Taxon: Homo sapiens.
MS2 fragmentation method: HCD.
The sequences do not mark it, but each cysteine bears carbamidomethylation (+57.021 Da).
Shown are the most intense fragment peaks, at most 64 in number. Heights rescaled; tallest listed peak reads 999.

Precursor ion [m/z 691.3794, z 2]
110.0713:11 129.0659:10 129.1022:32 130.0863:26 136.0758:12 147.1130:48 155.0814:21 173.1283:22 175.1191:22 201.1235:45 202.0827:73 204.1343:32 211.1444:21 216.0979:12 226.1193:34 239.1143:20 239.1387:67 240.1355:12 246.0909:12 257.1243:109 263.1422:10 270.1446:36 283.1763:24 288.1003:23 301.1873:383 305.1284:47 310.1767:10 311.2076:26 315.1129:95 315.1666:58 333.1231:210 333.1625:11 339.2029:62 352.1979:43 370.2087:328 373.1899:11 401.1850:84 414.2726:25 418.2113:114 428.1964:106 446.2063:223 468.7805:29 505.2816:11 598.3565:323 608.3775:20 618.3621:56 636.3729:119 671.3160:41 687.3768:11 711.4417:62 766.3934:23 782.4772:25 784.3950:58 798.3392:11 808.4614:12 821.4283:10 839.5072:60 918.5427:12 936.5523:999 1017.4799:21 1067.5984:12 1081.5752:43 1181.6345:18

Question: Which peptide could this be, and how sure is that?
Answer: {"LSGGMPGALPSLPGK": "high, 99%"}

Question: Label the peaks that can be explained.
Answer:
| m/z | ion |
|---|---|
| 129.07 | internal GA |
| 129.10 | y1-H2O |
| 130.09 | y1-NH3 |
| 147.11 | y1 |
| 155.08 | internal PG |
| 173.13 | a2 |
| 201.12 | b2 |
| 202.08 | internal SGG |
| 204.13 | y2 |
| 211.14 | internal LP |
| 226.12 | internal PGA |
| 240.14 | b3-H2O |
| 246.09 | internal GGM |
| 283.18 | y3-H2O |
| 301.19 | y3 |
| 315.17 | b4 |
| 333.12 | internal SGGM |
| 339.20 | internal PGAL |
| 414.27 | y4 |
| 418.21 | a5 |
| 428.20 | b5-H2O |
| 446.21 | b5 |
| 468.78 | y10^2+ |
| 598.36 | y6 |
| 671.32 | b8 |
| 711.44 | y7 |
| 766.39 | b9-H2O |
| 782.48 | y8 |
| 839.51 | y9 |
| 918.54 | y10-H2O |
| 936.55 | y10 |
| 1067.60 | y11 |
| 1081.58 | b12 |
| 1181.63 | y13 |

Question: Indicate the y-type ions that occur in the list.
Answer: y1, y2, y3, y4, y6, y7, y8, y9, y10, y11 and y13.

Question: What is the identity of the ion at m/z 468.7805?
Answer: m/z 468.7805 corresponds to y10^2+, i.e. the last 10 residues (PGALPSLPGK), charge 2+.

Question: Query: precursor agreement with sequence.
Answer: That is an error of +0.5 ppm, since the calculated m/z is 691.3790.

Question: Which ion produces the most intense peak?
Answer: It is y10 at m/z 936.5523: the last 10 residues (PGALPSLPGK), charge 1+.